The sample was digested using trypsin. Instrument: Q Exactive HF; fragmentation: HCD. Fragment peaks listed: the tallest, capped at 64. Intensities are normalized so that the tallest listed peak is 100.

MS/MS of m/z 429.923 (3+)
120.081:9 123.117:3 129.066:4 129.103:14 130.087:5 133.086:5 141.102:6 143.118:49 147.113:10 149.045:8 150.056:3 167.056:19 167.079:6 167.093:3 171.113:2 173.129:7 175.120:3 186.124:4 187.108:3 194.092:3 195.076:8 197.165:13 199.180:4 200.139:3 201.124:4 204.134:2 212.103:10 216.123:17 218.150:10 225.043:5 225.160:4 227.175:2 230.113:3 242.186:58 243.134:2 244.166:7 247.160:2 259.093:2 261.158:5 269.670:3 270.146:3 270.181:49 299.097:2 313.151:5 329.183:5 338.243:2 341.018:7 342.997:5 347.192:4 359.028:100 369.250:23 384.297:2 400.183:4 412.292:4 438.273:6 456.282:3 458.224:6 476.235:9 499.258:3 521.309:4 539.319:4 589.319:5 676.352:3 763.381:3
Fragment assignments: -
ID: no confident match